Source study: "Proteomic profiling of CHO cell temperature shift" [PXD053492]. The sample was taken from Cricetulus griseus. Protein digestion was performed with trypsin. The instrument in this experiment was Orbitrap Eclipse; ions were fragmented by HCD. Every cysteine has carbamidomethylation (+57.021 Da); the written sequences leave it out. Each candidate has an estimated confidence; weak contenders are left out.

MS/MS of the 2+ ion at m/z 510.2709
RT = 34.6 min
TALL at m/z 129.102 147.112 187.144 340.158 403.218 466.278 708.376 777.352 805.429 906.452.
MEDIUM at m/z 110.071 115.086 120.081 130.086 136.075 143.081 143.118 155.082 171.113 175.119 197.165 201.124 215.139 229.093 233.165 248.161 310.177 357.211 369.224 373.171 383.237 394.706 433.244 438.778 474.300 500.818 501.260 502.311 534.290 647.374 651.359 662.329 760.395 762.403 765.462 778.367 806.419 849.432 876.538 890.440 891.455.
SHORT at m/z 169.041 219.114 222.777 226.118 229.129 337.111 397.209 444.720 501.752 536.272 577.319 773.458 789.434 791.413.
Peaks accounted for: 129.102 = y1-H2O, 906.452 = y9, 147.112 = y1, 849.432 = y8, 171.113 = b2, 501.260 = parent-H2O(2+), 534.290 = y5, 762.403 = y7, 647.374 = y6, 130.086 = y1-NH3, 143.118 = a2, 433.244 = y4, 373.171 = b4, 444.720 = y9-H2O(2+), 501.752 = parent-NH3(2+)
ID: LGSDLTSAQK
P(correct): 0.99
Mods: none
Calculated monoisotopic mass: 1018.5295 Da
Mass error: -2.2 ppm
Share of listed intensity explained: 27%
Bond coverage: 7 of 9
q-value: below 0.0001
Neutral mass: 1018.527 Da